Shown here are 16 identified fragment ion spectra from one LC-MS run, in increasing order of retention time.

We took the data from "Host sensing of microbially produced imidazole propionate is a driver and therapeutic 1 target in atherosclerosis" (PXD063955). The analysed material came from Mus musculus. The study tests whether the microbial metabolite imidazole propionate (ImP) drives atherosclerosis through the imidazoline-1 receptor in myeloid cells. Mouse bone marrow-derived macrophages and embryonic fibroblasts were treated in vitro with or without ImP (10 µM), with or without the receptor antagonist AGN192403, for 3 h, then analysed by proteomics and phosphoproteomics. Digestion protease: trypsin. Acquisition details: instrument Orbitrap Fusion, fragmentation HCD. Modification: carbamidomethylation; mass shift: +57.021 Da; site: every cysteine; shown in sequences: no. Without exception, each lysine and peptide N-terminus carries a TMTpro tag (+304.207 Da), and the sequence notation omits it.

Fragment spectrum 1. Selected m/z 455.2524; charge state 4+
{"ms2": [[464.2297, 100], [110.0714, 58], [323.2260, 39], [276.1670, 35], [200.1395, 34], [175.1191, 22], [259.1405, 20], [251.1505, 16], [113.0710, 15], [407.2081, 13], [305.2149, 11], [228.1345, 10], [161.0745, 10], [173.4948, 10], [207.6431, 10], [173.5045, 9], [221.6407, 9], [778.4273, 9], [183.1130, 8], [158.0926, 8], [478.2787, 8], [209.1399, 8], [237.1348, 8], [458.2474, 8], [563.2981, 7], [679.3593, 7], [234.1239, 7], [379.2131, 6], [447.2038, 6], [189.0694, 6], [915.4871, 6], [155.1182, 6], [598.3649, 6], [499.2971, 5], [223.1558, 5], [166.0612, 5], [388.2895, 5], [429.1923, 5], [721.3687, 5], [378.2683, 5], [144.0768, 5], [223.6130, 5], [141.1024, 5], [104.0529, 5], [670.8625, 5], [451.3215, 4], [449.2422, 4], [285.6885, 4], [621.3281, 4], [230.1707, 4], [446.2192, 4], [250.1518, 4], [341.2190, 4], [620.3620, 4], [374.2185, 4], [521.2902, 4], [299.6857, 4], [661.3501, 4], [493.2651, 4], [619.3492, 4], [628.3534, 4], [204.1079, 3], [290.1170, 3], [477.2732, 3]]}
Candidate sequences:
1. NLLHVTDTGVGMTR, probability 90%
Theoretical neutral mass: 1816.9790 Da; Intensity explained: 55%; Backbone bonds with an ion: 6 of 13
Interpreted peaks:
175.12  y1
276.17  y2
407.21  y3
204.11  y3^2
464.23  y4
563.30  y5
721.37  y7
628.35  b9^2
158.09  y1-NH3
259.14  y2-NH3
446.22  y4-H2O
447.20  y4-NH3
223.61  y4-H2O^2
619.35  b9-H2O^2
161.07  GM-CO internal
189.07  GM internal
209.14  HV-CO internal
223.16  LH-CO internal
237.13  HV internal
251.15  LH internal
290.12  GMT internal
104.05  M immonium
110.07  H immonium
305.21  intact tag

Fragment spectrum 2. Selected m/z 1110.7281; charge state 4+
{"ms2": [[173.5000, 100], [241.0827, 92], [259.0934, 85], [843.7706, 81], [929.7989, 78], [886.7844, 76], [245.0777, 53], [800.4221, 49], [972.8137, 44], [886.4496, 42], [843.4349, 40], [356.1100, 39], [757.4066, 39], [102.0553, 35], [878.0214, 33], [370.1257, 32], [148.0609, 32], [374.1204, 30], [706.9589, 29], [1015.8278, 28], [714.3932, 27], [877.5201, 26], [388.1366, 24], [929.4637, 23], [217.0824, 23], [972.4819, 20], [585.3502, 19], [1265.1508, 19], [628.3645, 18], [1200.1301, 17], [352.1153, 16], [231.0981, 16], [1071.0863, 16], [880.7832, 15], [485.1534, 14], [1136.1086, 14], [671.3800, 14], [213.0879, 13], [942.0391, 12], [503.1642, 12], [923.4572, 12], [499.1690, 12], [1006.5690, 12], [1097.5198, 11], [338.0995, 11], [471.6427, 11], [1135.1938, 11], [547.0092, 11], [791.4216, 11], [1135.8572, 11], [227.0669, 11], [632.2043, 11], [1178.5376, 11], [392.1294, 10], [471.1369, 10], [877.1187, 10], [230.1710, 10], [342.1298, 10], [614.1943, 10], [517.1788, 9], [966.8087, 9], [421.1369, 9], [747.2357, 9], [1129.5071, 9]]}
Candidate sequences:
1. KKNEPEDEEEEEEEEEEEDDEEEEEDEE, probability 99%
Theoretical neutral mass: 4438.8773 Da; Intensity explained: 58%; Backbone bonds with an ion: 15 of 27
Interpreted peaks:
148.06  y1
392.13  y3
706.96  b4^2
471.64  b4^3
547.01  b6^3
877.52  b7^2
585.35  b7^3
942.04  b8^2
628.36  b8^3
1006.57  b9^2
671.38  b9^3
1071.09  b10^2
714.39  b10^3
757.41  b11^3
1200.13  b12^2
800.42  b12^3
843.43  b13^3
886.45  b14^3
929.46  b15^3
972.48  b16^3
1135.19  b20^3
259.09  y2-H2O
374.12  y3-H2O
503.16  y4-H2O
632.20  y5-H2O
342.13  PED internal
370.13  EEE-H2O internal
388.14  EEE internal
517.18  EEEE internal
102.06  E immonium
843.77  b13^3 isotope
878.02  b7^2 isotope
886.78  b14^3 isotope
972.81  b16^3 isotope

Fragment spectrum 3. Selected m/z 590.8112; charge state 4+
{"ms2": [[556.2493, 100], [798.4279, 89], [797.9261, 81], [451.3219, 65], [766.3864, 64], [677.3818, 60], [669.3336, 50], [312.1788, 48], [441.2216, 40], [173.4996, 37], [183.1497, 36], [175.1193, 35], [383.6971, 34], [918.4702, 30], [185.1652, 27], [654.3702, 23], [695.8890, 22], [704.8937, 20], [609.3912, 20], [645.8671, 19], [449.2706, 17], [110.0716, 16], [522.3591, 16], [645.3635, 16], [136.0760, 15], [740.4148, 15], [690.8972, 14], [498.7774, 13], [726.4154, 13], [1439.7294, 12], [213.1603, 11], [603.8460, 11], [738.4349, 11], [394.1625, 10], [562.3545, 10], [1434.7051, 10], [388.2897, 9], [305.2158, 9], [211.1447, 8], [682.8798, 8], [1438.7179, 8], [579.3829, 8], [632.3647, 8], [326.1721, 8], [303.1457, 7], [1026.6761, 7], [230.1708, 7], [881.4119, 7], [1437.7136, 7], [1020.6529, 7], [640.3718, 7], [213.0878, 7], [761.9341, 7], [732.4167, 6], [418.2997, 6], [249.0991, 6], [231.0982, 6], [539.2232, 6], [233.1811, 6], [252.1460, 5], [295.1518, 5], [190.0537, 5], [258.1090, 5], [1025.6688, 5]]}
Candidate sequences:
1. GSLDYRPLTTADPIDEHR, probability 99%
Theoretical neutral mass: 2359.2093 Da; Intensity explained: 68%; Backbone bonds with an ion: 14 of 17
Interpreted peaks:
175.12  y1
312.18  y2
441.22  y3
556.25  y4
669.33  y5
766.39  y6
383.70  y6^2
881.41  y7
449.27  b2
562.35  b3
677.38  b4
498.78  b6^2
603.85  b8^2
654.37  b9^2
704.89  b10^2
740.41  b11^2
797.93  b12^2
295.15  y2-NH3
539.22  y4-NH3
645.36  b9-H2O^2
695.89  b10-H2O^2
183.15  PL-CO internal
211.14  PL internal
213.09  DP internal
326.17  DPI internal
110.07  H immonium
136.08  Y immonium
305.22  intact tag
645.87  b9-H2O^2 isotope
798.43  b12^2 isotope

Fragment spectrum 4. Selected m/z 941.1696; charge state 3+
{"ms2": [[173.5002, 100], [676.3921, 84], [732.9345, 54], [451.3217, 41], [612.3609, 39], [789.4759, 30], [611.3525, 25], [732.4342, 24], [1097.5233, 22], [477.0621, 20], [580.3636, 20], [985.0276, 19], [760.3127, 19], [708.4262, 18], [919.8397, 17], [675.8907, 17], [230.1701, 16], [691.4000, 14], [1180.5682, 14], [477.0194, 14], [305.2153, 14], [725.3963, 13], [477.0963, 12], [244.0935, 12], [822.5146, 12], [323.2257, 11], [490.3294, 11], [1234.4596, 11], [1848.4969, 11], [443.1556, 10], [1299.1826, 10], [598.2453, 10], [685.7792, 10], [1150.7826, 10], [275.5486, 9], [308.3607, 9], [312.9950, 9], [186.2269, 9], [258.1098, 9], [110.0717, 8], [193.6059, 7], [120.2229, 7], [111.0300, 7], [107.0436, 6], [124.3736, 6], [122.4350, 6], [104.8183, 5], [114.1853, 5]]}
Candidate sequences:
1. KLEEDQIIM[+15.9949]EDQNCK, probability 99%
Theoretical neutral mass: 2820.4819 Da; Intensity explained: 44%; Backbone bonds with an ion: 10 of 14
Interpreted peaks:
451.32  y1
611.35  y2
725.40  y3
1097.52  y6
490.33  b3^2
612.36  b5^2
676.39  b6^2
732.93  b7^2
789.48  b8^2
985.03  b11^2
1180.57  y7-CH4SO
919.84  prec-CH4SO^3
305.22  intact tag

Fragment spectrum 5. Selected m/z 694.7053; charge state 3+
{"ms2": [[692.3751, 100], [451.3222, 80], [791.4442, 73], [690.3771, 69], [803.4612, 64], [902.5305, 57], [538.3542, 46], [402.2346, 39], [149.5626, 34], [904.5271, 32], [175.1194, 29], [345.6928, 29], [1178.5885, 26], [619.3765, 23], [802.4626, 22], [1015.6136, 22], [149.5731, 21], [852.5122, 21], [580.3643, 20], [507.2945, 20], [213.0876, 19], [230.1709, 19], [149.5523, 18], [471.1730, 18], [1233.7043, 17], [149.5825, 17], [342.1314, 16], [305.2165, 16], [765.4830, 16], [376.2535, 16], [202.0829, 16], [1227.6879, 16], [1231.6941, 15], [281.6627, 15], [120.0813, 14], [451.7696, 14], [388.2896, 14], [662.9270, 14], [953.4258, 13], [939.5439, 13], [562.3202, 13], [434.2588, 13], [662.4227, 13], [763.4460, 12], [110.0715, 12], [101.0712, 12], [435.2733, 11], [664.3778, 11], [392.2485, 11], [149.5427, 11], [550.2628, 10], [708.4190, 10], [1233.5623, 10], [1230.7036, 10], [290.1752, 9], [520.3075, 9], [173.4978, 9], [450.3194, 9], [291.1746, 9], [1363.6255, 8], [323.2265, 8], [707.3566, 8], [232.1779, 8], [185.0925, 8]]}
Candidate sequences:
1. AMGQVLPDEEQEK, probability 99%
Theoretical neutral mass: 2081.0960 Da; Intensity explained: 33%; Backbone bonds with an ion: 8 of 12
Interpreted peaks:
451.32  y1
580.36  y2
708.42  y3
1178.59  y7
376.25  b1
507.29  b2
692.38  b4
791.44  b5
904.53  b6
664.38  a4
763.45  a5
342.13  PDE internal
471.17  PDEE internal
101.07  Q immonium
305.22  intact tag
Probable co-eluting peptide: EQQIVIQSSGGLSK (3+), giving y2 538.35, b2 562.32, b3 690.38, y5 765.48, b4 803.46, y6 852.51, b5 902.53, y7 939.54, b6 1015.61, b8 1230.70

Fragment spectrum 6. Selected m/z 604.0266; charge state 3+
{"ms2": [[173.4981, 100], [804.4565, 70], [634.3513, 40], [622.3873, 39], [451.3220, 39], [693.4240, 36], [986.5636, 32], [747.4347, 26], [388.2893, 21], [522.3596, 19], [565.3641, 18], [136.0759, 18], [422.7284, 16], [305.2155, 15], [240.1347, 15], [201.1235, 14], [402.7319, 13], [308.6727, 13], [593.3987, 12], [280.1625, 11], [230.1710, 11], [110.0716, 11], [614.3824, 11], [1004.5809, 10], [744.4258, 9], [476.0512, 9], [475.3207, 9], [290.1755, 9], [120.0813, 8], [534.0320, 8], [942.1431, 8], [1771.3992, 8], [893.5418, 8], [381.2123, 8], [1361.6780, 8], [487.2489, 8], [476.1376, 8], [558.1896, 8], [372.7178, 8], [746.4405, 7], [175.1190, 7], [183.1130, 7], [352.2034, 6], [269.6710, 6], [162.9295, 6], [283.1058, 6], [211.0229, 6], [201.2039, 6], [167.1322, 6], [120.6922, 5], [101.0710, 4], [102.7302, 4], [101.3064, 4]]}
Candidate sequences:
1. GQSGLGLSLAGNK, probability 99%
Theoretical neutral mass: 1809.0605 Da; Intensity explained: 42%; Backbone bonds with an ion: 9 of 12
Interpreted peaks:
451.32  y1
565.36  y2
622.39  y3
693.42  y4
893.54  y6
634.35  b4
747.43  b5
804.46  b6
1004.58  b8
986.56  b8-H2O
101.07  Q immonium
305.22  intact tag

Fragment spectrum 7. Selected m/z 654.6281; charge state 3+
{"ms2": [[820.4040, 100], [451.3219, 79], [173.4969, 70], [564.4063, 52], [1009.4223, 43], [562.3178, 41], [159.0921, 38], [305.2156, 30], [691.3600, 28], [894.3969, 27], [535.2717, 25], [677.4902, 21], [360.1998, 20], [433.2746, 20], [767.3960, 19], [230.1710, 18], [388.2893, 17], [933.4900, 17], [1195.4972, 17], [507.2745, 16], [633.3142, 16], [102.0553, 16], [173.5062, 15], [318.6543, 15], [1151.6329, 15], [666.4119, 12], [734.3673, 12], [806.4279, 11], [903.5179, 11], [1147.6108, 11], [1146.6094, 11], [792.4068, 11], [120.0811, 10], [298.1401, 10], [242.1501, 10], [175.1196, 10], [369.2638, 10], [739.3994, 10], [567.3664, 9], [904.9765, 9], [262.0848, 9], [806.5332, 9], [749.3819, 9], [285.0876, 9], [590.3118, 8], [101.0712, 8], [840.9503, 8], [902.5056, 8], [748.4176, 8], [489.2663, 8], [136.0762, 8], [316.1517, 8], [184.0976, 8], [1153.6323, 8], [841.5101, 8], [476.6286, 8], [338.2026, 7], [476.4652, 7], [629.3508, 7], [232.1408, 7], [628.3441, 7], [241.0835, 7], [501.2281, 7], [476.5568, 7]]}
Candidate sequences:
1. DSM[+15.9949]IWDCTCIGAGR, probability 90%
Theoretical neutral mass: 1960.8766 Da; Intensity explained: 27%; Backbone bonds with an ion: 9 of 13
Interpreted peaks:
175.12  y1
232.14  y2
360.20  y4
633.31  y6
734.37  y7
894.40  y8
1009.42  y9
1195.50  y10
507.27  b2
767.40  b4
489.27  b2-H2O
590.31  b3-CH4SO
749.38  b4-H2O
739.40  a4
242.15  IGA internal
159.09  W immonium
305.22  intact tag

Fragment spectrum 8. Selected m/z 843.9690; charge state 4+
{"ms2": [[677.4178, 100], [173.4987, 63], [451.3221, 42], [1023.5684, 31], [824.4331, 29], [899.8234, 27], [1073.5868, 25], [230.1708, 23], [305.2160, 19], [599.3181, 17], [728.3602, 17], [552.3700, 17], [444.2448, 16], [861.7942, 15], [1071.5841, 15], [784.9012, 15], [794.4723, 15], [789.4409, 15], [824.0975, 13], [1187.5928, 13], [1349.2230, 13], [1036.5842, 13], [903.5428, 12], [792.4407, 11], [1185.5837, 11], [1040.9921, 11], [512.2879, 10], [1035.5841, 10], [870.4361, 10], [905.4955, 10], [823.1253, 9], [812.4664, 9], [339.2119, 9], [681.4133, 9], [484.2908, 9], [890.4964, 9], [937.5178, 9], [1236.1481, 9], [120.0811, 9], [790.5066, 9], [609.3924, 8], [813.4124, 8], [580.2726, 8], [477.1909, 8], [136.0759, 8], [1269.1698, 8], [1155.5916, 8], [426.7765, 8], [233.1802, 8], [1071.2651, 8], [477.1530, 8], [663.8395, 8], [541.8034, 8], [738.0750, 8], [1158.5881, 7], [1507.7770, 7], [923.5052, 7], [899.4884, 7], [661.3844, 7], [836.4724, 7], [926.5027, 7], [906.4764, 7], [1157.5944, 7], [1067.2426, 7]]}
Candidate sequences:
1. KDDDDEEIGGPKEELIPEK, probability 99%
Theoretical neutral mass: 3371.8454 Da; Intensity explained: 38%; Backbone bonds with an ion: 13 of 18
Interpreted peaks:
451.32  y1
677.42  y3
339.21  y3^2
790.51  y4
426.78  b2^2
484.29  b3^2
541.80  b4^2
599.32  b5^2
663.84  b6^2
728.36  b7^2
784.90  b8^2
813.41  b9^2
738.08  b12^3
824.10  b14^3
861.79  b15^3
899.49  b16^3
305.22  intact tag
824.43  b14^3 isotope

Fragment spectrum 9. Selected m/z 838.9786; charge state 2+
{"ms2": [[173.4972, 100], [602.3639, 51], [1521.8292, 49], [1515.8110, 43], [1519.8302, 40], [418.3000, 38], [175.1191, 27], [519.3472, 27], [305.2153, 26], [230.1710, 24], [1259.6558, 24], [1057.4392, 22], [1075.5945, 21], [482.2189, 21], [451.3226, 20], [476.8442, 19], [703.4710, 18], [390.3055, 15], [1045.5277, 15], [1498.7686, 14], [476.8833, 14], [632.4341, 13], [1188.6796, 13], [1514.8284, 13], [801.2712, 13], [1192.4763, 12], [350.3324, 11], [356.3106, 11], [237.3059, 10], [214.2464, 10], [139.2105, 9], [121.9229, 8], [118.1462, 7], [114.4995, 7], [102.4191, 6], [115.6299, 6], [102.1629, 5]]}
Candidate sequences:
1. LTLAQEDLISNR, probability 99%
Theoretical neutral mass: 1675.9429 Da; Intensity explained: 37%; Backbone bonds with an ion: 7 of 11
Interpreted peaks:
175.12  y1
602.36  y5
1045.53  y9
1259.66  y11
418.30  b1
519.35  b2
632.43  b3
703.47  b4
1075.59  b7
1188.68  b8
390.31  a1
305.22  intact tag

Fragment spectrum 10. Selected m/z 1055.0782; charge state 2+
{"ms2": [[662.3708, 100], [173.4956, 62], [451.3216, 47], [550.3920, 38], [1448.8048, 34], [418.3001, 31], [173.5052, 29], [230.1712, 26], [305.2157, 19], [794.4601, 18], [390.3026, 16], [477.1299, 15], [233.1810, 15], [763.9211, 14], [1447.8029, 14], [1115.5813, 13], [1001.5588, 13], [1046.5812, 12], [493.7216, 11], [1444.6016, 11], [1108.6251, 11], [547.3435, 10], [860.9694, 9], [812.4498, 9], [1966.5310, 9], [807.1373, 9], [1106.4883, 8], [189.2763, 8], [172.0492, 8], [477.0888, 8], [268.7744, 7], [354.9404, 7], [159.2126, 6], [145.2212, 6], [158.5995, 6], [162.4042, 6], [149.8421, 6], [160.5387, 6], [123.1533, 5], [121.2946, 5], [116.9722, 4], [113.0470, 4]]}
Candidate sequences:
1. IEDPEINSIEDVK, probability 99%
Theoretical neutral mass: 2108.1498 Da; Intensity explained: 47%; Backbone bonds with an ion: 7 of 12
Interpreted peaks:
451.32  y1
550.39  y2
794.46  y4
1108.63  y7
1447.80  y10
418.30  b1
547.34  b2
662.37  b3
1001.56  b6
390.30  a1
1046.58  prec-NH3^2
305.22  intact tag

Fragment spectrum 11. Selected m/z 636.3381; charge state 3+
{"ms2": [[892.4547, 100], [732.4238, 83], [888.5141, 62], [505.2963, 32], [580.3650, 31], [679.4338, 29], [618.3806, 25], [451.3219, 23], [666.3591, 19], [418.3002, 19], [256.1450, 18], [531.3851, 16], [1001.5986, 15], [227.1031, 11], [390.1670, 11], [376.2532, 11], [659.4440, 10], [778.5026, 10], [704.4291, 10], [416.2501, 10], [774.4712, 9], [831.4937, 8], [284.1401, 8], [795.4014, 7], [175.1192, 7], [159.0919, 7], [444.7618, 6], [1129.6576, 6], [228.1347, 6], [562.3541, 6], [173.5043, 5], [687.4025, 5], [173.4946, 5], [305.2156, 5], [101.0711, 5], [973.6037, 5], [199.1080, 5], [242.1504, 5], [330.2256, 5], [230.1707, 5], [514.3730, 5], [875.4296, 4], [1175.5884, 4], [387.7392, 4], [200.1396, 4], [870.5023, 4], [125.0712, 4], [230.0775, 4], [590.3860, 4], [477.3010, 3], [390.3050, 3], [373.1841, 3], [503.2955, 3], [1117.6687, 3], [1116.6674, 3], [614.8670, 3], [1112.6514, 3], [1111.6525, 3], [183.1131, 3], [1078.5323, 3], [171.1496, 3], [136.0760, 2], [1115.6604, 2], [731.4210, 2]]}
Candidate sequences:
1. AELNPWPEYINTR, probability 99%
Theoretical neutral mass: 1905.9910 Da; Intensity explained: 53%; Backbone bonds with an ion: 10 of 12
Interpreted peaks:
175.12  y1
503.30  y4
666.36  y5
795.40  y6
892.45  y7
1078.53  y8
1175.59  y9
376.25  b1
505.30  b2
618.38  b3
732.42  b4
373.18  y3-NH3
875.43  y7-NH3
477.30  a2
590.39  a3
704.43  a4
199.11  PE-CO internal
200.14  LN-CO internal
227.10  PE internal
228.13  LN internal
256.15  PW-CO internal
284.14  PW internal
390.17  PEY internal
136.08  Y immonium
159.09  W immonium
305.22  intact tag
Probable co-eluting peptide: ILQDGGLQVVEK (3+), giving y1 451.32, b2 531.39, y2 580.37, b3 659.44, y3 679.43, b4 774.47, y4 778.50, b5 831.49, b6 888.51, b7 1001.60, b8 1129.66

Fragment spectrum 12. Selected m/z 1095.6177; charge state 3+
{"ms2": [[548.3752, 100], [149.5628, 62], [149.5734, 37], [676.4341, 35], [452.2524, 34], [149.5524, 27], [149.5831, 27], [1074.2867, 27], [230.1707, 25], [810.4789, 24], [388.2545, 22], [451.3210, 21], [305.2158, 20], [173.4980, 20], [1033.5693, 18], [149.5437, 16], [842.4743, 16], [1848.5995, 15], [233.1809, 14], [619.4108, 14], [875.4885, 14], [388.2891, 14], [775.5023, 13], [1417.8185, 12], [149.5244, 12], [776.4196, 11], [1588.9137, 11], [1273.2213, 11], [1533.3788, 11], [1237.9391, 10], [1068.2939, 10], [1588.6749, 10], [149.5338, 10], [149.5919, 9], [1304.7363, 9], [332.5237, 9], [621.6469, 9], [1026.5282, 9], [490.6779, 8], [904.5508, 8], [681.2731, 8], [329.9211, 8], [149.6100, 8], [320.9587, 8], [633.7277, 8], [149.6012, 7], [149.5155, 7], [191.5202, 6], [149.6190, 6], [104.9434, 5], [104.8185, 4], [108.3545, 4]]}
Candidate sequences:
1. M[+15.9949]PSFGVSAPGKPSLEASLEVGAPK, probability 90%
Theoretical neutral mass: 3283.8308 Da; Intensity explained: 41%; Backbone bonds with an ion: 11 of 23
Interpreted peaks:
451.32  y1
548.38  y2
619.41  y3
676.43  y4
775.50  y5
388.25  y5^2
904.55  y6
1304.74  y10
1417.82  y11
452.25  b1
1026.53  b7
842.47  b11^2
1033.57  b8-CH4SO
1074.29  prec-CH4SO^3
305.22  intact tag

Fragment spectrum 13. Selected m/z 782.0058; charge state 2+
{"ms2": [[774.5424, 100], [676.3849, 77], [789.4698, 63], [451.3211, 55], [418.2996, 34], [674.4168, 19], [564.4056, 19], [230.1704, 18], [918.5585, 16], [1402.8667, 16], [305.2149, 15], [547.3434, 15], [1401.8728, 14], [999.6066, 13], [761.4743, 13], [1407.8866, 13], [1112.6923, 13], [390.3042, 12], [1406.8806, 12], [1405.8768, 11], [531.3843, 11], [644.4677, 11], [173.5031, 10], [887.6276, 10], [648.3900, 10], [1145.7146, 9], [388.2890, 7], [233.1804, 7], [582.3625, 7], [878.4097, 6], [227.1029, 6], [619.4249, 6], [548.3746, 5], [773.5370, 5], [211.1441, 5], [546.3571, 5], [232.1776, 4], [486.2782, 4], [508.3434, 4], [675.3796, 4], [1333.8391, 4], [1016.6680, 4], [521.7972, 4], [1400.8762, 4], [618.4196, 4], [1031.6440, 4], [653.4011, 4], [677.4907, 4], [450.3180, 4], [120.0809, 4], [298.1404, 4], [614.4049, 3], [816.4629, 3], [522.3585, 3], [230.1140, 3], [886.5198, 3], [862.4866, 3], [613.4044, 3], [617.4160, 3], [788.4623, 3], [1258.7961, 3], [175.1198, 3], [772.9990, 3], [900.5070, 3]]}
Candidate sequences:
1. LEEIPLIK, probability 99%
Theoretical neutral mass: 1561.9940 Da; Intensity explained: 62%; Backbone bonds with an ion: 7 of 7
Interpreted peaks:
451.32  y1
564.41  y2
677.49  y3
774.54  y4
887.63  y5
1016.67  y6
1145.71  y7
418.30  b1
547.34  b2
676.38  b3
789.47  b4
886.52  b5
999.61  b6
1112.69  b7
390.30  a1
648.39  a3
761.47  a4
773.00  prec-H2O^2
211.14  IP internal
305.21  intact tag

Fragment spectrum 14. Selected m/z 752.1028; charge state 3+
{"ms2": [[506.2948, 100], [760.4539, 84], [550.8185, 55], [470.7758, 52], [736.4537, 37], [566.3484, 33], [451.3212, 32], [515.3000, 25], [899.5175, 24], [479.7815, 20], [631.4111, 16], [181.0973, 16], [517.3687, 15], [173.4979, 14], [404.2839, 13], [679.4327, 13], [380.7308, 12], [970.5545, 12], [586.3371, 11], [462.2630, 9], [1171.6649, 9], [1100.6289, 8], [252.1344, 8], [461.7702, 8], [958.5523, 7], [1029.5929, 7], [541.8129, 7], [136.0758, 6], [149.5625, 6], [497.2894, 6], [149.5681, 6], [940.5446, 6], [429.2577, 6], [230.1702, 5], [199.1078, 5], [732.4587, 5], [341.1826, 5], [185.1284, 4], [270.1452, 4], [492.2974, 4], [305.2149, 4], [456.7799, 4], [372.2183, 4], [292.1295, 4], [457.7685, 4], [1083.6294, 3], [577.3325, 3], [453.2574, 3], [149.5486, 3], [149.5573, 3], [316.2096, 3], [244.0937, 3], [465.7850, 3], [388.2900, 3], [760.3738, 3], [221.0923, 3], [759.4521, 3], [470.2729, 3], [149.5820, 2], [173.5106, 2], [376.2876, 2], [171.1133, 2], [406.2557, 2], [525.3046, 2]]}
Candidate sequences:
1. VINEPTAAALAYGLDK, probability 99%
Theoretical neutral mass: 2253.2866 Da; Intensity explained: 50%; Backbone bonds with an ion: 14 of 15
Interpreted peaks:
451.32  y1
566.35  y2
679.43  y3
736.45  y4
899.52  y5
970.55  y6
1083.63  y7
404.28  b1
517.37  b2
631.41  b3
760.45  b4
958.55  b6
1029.59  b7
1100.63  b8
1171.66  b9
940.54  b6-H2O
376.29  a1
732.46  a4
171.11  GL internal
181.10  PT-H2O internal
185.13  AL internal
199.11  PT internal
221.09  YG internal
244.09  NE internal
252.13  PTA-H2O internal
270.15  PTA internal
292.13  AYG internal
341.18  PTAA internal
525.30  PTAAAL internal
136.08  Y immonium
305.21  intact tag

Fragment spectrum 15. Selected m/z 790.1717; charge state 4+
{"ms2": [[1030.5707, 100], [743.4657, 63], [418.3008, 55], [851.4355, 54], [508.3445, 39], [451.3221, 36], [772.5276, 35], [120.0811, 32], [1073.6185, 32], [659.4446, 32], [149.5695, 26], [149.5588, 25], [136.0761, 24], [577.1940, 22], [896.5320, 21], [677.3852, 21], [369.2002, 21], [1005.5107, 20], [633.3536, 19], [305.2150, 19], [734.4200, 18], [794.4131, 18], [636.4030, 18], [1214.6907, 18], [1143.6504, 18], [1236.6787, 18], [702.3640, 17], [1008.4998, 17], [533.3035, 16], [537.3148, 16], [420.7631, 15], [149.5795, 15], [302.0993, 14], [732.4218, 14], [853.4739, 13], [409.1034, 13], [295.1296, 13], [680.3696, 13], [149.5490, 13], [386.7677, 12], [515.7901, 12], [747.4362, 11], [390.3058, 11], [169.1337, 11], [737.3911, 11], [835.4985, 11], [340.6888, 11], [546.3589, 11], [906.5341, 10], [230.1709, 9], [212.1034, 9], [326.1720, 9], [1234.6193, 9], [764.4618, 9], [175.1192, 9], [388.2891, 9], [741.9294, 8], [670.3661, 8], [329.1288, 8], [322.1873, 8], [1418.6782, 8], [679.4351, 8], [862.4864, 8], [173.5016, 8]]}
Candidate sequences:
1. GGGGFGGGPGPGGLQSGQTIALPAQGLIEFR, probability 90%
Theoretical neutral mass: 3156.6641 Da; Intensity explained: 31%; Backbone bonds with an ion: 13 of 30
Interpreted peaks:
175.12  y1
322.19  y2
734.42  y6
862.49  y7
1030.57  y9
515.79  y9^2
1143.65  y10
1214.69  y11
533.30  b4
680.37  b5
737.39  b6
794.41  b7
851.44  b8
1005.51  b10
212.10  GGP internal
120.08  F immonium
305.22  intact tag

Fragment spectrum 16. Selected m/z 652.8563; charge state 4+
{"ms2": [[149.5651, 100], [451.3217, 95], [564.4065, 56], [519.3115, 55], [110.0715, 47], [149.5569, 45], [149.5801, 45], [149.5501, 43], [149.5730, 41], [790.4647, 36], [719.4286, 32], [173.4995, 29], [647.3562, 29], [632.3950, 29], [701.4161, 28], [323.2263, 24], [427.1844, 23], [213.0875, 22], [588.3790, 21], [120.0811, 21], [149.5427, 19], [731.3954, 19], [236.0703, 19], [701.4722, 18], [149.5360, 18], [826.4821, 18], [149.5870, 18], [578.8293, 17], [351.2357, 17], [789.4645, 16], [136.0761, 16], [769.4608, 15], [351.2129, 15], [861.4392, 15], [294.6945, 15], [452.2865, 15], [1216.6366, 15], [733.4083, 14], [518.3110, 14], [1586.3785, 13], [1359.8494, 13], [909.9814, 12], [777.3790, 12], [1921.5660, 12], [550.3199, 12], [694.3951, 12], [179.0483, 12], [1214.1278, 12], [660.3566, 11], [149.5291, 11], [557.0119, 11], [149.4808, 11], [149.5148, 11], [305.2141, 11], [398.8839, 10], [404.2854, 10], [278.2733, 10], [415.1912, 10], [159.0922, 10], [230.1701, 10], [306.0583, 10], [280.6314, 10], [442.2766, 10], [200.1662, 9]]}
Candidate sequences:
1. VDISAPDVDVHGPDWHLK, probability 99%
Theoretical neutral mass: 2607.3942 Da; Intensity explained: 40%; Backbone bonds with an ion: 13 of 17
Interpreted peaks:
451.32  y1
564.41  y2
701.47  y3
351.24  y3^2
550.32  y6^2
578.83  y7^2
647.36  y8^2
909.98  y13^2
404.29  b1
519.31  b2
632.40  b3
719.43  b4
790.46  b5
1216.64  b9
861.44  b14^2
701.42  b4-H2O
427.18  PDVD internal
110.07  H immonium
159.09  W immonium
305.21  intact tag